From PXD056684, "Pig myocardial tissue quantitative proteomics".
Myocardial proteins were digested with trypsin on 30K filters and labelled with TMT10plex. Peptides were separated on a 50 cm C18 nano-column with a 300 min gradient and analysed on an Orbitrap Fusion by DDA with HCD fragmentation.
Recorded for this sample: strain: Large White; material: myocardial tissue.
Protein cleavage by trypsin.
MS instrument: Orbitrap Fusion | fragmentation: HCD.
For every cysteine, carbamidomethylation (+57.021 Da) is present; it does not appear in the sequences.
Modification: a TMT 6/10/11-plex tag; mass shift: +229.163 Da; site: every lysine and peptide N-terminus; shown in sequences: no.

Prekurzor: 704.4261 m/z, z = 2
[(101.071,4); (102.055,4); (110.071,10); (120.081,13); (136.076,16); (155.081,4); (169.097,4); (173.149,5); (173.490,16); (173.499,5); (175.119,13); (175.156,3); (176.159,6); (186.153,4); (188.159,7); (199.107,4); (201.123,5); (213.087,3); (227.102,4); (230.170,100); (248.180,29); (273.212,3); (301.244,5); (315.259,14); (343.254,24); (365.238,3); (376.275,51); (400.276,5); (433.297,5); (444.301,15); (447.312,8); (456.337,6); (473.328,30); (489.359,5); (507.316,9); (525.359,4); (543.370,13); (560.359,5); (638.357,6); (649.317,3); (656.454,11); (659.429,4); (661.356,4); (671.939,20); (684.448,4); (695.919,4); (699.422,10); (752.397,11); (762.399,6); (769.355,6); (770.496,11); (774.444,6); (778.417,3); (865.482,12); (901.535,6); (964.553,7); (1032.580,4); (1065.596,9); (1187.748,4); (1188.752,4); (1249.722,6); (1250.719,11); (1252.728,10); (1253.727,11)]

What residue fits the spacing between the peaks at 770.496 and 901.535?
Subtraction gives 131.039, which matches the residue mass of methionine (M) (131.040).

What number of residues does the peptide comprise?
Residue count: 8.

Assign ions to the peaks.
230.170 = tag ion; 315.259 = a1; 343.254 = b1; 376.275 = y1; 444.301 = b2; 507.316 = y2; 525.359 = b3-H2O; 543.370 = b3; 638.357 = y3; 656.454 = b4; 695.919 = parent-NH3++; 752.397 = y4; 770.496 = b5; 865.482 = y5; 901.535 = b6; 964.553 = y6; 1032.580 = b7; 1065.596 = y7

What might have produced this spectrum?
LTVLNMMK (99%)